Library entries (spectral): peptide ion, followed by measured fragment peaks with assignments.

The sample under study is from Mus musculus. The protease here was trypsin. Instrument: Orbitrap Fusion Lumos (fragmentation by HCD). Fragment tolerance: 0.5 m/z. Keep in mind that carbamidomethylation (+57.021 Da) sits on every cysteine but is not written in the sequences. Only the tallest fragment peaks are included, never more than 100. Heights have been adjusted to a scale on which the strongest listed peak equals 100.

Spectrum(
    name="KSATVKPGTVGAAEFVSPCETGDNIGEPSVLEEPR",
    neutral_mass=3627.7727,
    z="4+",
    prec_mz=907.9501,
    productMz=[129.17, 167.09, 185.13, 230.10, 258.10, 266.04, 272.14, 273.25, 284.22, 387.06, 388.07, 401.23, 402.17, 463.89, 464.98, 469.29, 470.12, 487.39, 488.34, 513.37, 530.23, 549.75, 575.36, 576.49, 585.08, 586.14, 611.15, 614.40, 615.37, 616.48, 626.50, 640.27, 640.96, 643.28, 644.26, 649.30, 649.92, 650.78, 655.29, 659.30, 660.23, 661.21, 673.41, 683.31, 684.32, 686.21, 687.28, 700.13, 708.86, 712.32, 714.23, 722.88, 723.86, 742.43, 743.44, 747.17, 754.34, 757.22, 758.26, 759.09, 763.57, 772.38, 773.01, 774.24, 775.26, 784.75, 786.59, 794.33, 798.45, 802.54, 807.01, 811.35, 812.42, 816.17, 817.10, 829.38, 830.33, 834.16, 840.11, 841.03, 843.46, 859.37, 861.22, 862.34, 870.44, 886.45, 887.36, 888.37, 889.98, 899.31, 926.41, 927.43, 928.45, 929.45, 930.54, 936.02, 944.67, 1112.58, 1202.83, 1203.77],
    rel=[12, 5, 11, 5, 6, 4, 37, 5, 4, 8, 8, 10, 4, 45, 5, 4, 4, 14, 9, 4, 13, 7, 8, 5, 10, 5, 4, 4, 14, 5, 5, 4, 5, 24, 9, 19, 11, 6, 4, 5, 11, 4, 4, 8, 6, 5, 4, 5, 8, 4, 9, 27, 13, 14, 5, 7, 5, 7, 7, 5, 7, 22, 31, 17, 7, 4, 4, 10, 5, 5, 16, 5, 5, 61, 14, 9, 10, 8, 6, 7, 6, 6, 9, 4, 4, 8, 10, 5, 8, 9, 100, 54, 11, 8, 6, 4, 8, 9, 6, 4],
    ann=["", "", "", "", "", "", "y2", "", "", "", "", "y3", "", "y8^2", "", "b5-H2O", "", "b5", "", "", "y4", "", "", "", "b13^2", "", "", "", "b6", "b6 isotope", "", "", "", "y5", "y5 isotope", "b14^2", "", "", "", "", "", "", "", "", "", "", "", "", "", "b7", "", "b15^2", "", "y6", "y6 isotope", "", "", "", "", "", "", "b16^2", "", "", "", "", "", "", "", "", "y15^2 or b17-H2O^2", "", "y7-NH3", "b17^2", "", "y7", "", "", "", "", "", "", "", "", "b9", "", "", "", "", "", "y8", "y8 isotope", "", "", "", "", "", "y10", "", ""]
)
How sure: almost certain

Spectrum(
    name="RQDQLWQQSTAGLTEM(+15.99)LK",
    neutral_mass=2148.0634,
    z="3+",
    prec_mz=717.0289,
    productMz=[120.10, 129.14, 130.08, 147.24, 157.08, 159.06, 185.12, 190.12, 242.14, 257.27, 313.25, 341.16, 398.23, 400.35, 414.29, 446.68, 470.05, 473.20, 478.26, 481.13, 489.54, 490.40, 499.07, 502.32, 520.32, 521.23, 528.22, 529.14, 533.30, 542.44, 546.25, 582.34, 603.71, 610.46, 613.35, 617.24, 618.31, 620.65, 625.30, 637.26, 638.22, 639.30, 641.26, 642.25, 644.34, 652.74, 655.69, 662.41, 663.28, 669.45, 671.30, 689.36, 693.09, 699.31, 700.22, 705.18, 708.48, 710.76, 711.39, 743.38, 744.28, 750.43, 763.36, 764.31, 765.41, 784.13, 785.08, 786.05, 799.34, 804.50, 807.37, 808.41, 809.47, 811.20, 812.06, 814.35, 827.36, 828.33, 831.52, 832.54, 840.65, 841.51, 844.18, 874.45, 878.44, 879.38, 892.41, 893.38, 894.25, 904.76, 905.54, 911.41, 924.65, 955.47, 956.47, 978.51, 979.43, 982.49, 984.28, 996.61],
    rel=[48, 38, 16, 23, 47, 53, 32, 19, 22, 15, 16, 21, 18, 17, 20, 30, 15, 13, 24, 13, 14, 24, 17, 16, 29, 22, 29, 19, 20, 19, 18, 21, 21, 13, 24, 18, 33, 15, 13, 26, 14, 13, 98, 35, 13, 14, 31, 27, 18, 14, 16, 24, 14, 47, 15, 13, 25, 23, 20, 25, 23, 15, 63, 39, 21, 100, 34, 17, 13, 14, 61, 37, 21, 15, 14, 19, 78, 34, 17, 16, 37, 31, 15, 14, 30, 18, 67, 27, 14, 32, 23, 17, 18, 26, 17, 17, 22, 13, 13, 21],
    ann=["", "a1 or y1-H2O", "", "", "", "immonium W", "", "", "y2-H2O", "", "", "", "", "", "b6^2", "", "", "", "b7^2", "", "", "y9^2", "", "", "", "", "b4", "", "", "b8^2", "", "", "", "", "", "", "", "", "", "y5", "y5 isotope", "", "b5", "b5 isotope", "", "", "", "", "", "", "", "", "", "", "", "", "", "", "", "", "", "y6", "", "", "", "", "", "", "", "", "y7", "y7 isotope", "", "", "", "", "b6", "b6 isotope", "", "", "", "", "", "", "y8", "y8 isotope", "", "", "", "", "", "", "", "b7", "b7 isotope", "", "y9", "", "", ""]
)
How sure: almost certain

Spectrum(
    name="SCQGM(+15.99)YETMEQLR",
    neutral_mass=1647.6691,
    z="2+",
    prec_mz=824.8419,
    productMz=[101.04, 105.07, 120.10, 129.13, 136.05, 147.12, 169.11, 175.15, 185.13, 186.05, 197.18, 199.20, 201.11, 213.08, 220.07, 248.09, 280.27, 283.12, 285.10, 298.10, 301.18, 316.10, 329.20, 338.22, 345.21, 365.07, 376.17, 379.31, 381.63, 383.15, 391.20, 397.22, 407.09, 408.15, 411.19, 412.14, 414.25, 415.14, 416.25, 424.18, 426.19, 429.23, 433.05, 480.19, 489.17, 490.22, 497.29, 507.26, 508.31, 525.28, 526.06, 527.15, 528.21, 545.26, 546.25, 551.87, 556.36, 572.32, 580.09, 582.19, 612.34, 622.38, 629.36, 657.69, 660.97, 663.37, 669.37, 674.13, 675.27, 676.23, 679.30, 692.26, 693.12, 697.30, 701.52, 704.29, 710.10, 725.19, 728.47, 729.31, 732.45, 738.17, 764.26, 771.63, 777.29, 778.28, 781.32, 784.07, 793.15, 807.41, 808.36, 816.07, 817.01, 827.22, 837.17, 859.32, 860.44, 906.41, 907.35, 1070.60],
    rel=[6, 12, 8, 11, 5, 9, 7, 14, 5, 5, 7, 6, 9, 8, 5, 14, 11, 10, 4, 22, 37, 8, 15, 5, 8, 5, 5, 14, 5, 4, 5, 24, 5, 6, 15, 27, 19, 6, 15, 6, 6, 17, 8, 5, 8, 7, 14, 19, 6, 100, 5, 6, 8, 11, 5, 8, 5, 5, 8, 4, 4, 7, 13, 6, 6, 5, 7, 5, 8, 11, 5, 7, 5, 10, 6, 5, 8, 6, 5, 7, 5, 4, 5, 5, 28, 9, 6, 4, 7, 16, 9, 6, 7, 8, 5, 23, 10, 21, 11, 5],
    ann=["", "", "", "", "immonium Y", "", "", "y1", "", "", "", "", "", "", "a2", "b2", "", "", "", "", "", "", "", "", "", "", "b3", "", "", "", "", "", "", "", "", "", "", "", "y3", "", "", "", "b4", "", "", "", "", "", "", "", "", "", "y4-NH3", "y4", "y4 isotope", "", "", "", "b5", "", "", "", "", "", "", "", "", "", "", "y5", "", "", "", "", "", "", "", "b6-H2O", "", "", "", "", "", "", "y6", "y6 isotope", "y12^2", "", "", "", "", "", "", "", "", "", "", "y7", "y7 isotope", ""]
)
How sure: almost certain

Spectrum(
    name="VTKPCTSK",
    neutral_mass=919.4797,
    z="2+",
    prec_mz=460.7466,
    productMz=[128.17, 129.15, 130.17, 136.13, 138.09, 147.09, 155.11, 158.13, 161.12, 173.20, 174.19, 175.13, 185.16, 186.16, 189.09, 193.17, 196.18, 201.14, 202.04, 212.14, 213.19, 221.16, 229.18, 230.14, 231.16, 234.18, 240.19, 255.17, 258.14, 268.07, 296.67, 311.24, 317.13, 329.23, 330.21, 335.02, 341.41, 352.31, 359.13, 360.81, 363.35, 364.43, 366.96, 385.13, 386.17, 389.11, 393.92, 394.87, 396.20, 400.21, 401.16, 402.41, 407.41, 408.25, 411.36, 412.35, 415.37, 416.31, 417.29, 421.00, 425.20, 426.20, 428.12, 428.91, 429.97, 438.81, 442.28, 443.25, 444.20, 446.19, 451.92, 464.18, 483.23, 495.25, 501.24, 531.33, 570.19, 574.28, 575.16, 585.30, 586.34, 592.21, 593.22, 660.38, 661.31, 668.35, 669.23, 699.29, 702.34, 703.36, 720.33, 721.38, 732.33, 792.34, 803.32, 804.38, 821.38, 822.34, 823.11, 831.35],
    rel=[5, 55, 5, 1, 1, 5, 2, 1, 1, 18, 1, 6, 1, 2, 1, 3, 1, 12, 1, 5, 1, 1, 3, 18, 2, 2, 2, 2, 3, 2, 2, 1, 1, 1, 2, 7, 2, 6, 4, 25, 1, 1, 3, 1, 1, 1, 1, 2, 1, 4, 2, 4, 2, 1, 27, 1, 2, 6, 3, 1, 2, 1, 1, 8, 2, 2, 5, 8, 1, 3, 11, 2, 1, 5, 1, 1, 1, 6, 2, 3, 1, 100, 27, 3, 1, 2, 1, 1, 4, 3, 31, 13, 1, 2, 2, 1, 23, 8, 1, 1],
    ann=["", "y1-H2O", "", "", "", "y1", "", "", "", "a2", "", "", "", "", "", "", "", "b2", "", "", "", "", "", "", "", "y2", "", "", "", "", "", "", "", "", "", "", "", "", "", "y6^2", "", "", "", "", "", "", "", "", "", "", "", "", "", "", "y7^2", "", "", "", "", "", "", "", "", "", "", "", "", "", "", "", "prec-H2O^2", "", "", "y4", "", "", "", "y5-H2O", "", "", "", "y5", "y5 isotope", "", "", "", "", "", "y6-H2O", "", "y6", "y6 isotope", "", "", "", "", "y7", "y7 isotope", "", ""]
)
How sure: almost certain